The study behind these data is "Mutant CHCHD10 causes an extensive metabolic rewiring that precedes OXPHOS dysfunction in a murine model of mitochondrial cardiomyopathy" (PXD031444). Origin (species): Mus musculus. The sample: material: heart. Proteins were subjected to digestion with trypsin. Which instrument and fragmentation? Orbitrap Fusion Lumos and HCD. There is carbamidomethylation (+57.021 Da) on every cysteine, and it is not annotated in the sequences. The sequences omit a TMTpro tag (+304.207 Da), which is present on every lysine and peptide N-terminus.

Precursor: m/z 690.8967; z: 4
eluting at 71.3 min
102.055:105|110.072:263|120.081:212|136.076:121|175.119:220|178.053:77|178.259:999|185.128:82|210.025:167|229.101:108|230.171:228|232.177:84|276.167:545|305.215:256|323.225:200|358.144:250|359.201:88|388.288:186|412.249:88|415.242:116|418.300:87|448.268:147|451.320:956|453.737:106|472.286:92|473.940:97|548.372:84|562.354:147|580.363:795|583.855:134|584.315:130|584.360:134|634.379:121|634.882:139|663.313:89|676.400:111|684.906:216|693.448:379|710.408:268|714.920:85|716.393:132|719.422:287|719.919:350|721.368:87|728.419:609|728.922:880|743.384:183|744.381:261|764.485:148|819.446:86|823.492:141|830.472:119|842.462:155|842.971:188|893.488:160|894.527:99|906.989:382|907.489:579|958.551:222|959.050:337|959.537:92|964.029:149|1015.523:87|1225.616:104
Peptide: GSLGKDTTSPMELAALEK
Conf.: very high, 99%
Calculated monoisotopic mass: 2759.5561 Da
Precursor mass error: +0.6 ppm
Explained intensity: 45%
Bonds covered: 11 of 17
Residues whose order the peaks leave open: G1-L3, G4-D6, P10-M11, L13-A14
Peak annotations:
- imm E, 102.06
- intact tag, 305.22
- int PME, 358.14
- y1, 451.32
- b3, 562.35
- y2, 580.36
- b6++, 583.86
- b6++ 13C, 584.36
- b7++, 634.38
- b7++ 13C, 634.88
- b8++, 684.91
- y3, 693.45
- b9++, 728.42
- b9++ 13C, 728.92
- y4, 764.49
- b11++, 842.46
- b11++ 13C, 842.97
- b12++, 906.99
- b12++ 13C, 907.49